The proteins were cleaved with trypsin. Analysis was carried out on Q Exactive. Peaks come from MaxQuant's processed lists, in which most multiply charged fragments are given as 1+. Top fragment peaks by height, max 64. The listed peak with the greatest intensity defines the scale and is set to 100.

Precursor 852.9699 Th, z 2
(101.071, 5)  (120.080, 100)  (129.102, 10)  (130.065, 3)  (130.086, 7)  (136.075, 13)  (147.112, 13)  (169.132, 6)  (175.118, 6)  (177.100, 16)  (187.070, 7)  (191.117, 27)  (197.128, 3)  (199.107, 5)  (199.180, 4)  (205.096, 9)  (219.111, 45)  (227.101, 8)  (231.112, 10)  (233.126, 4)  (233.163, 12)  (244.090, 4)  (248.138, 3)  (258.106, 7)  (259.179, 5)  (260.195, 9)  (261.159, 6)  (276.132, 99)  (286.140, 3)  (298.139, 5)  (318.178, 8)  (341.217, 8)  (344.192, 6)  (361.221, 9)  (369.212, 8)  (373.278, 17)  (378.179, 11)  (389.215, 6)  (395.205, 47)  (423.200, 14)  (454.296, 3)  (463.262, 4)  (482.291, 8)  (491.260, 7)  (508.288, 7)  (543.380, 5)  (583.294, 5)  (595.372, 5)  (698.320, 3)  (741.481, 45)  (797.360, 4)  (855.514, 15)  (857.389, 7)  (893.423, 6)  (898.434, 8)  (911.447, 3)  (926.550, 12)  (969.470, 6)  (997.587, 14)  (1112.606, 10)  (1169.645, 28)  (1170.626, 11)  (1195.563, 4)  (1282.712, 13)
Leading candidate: FAGFLGDAANPTGILLK (0.99)
Modified residues: none
Share of listed intensity explained: 77%
Backbone bonds with an ion: 13 of 16
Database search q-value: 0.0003
Stretches of unproven order: F1-A2, P11-T12, G13-I14
Fragment assignments: 120.08 = imm(F), 129.10 = y1-H2O, 130.09 = y1-NH3, 147.11 = y1, 177.10 = internal GF-CO, 187.07 = internal DA, 191.12 = a2, 199.11 = internal PT, 205.10 = internal GF, 219.11 = b2, 233.16 = internal FL-CO, 244.09 = internal GDA, 248.14 = a3, 258.11 = internal DAA, 260.20 = y2, 261.16 = internal FL, 276.13 = b3, 286.14 = internal LGD, 318.18 = internal GFL, 369.21 = internal PTGI, 373.28 = y3, 389.22 = internal AGFL, 395.21 = a4, 423.20 = b4, 482.29 = internal PTGIL, 543.38 = y5, 595.37 = internal PTGILL, 741.48 = y7, 855.51 = y8, 926.55 = y9, 997.59 = y10, 1112.61 = y11, 1169.65 = y12, 1282.71 = y13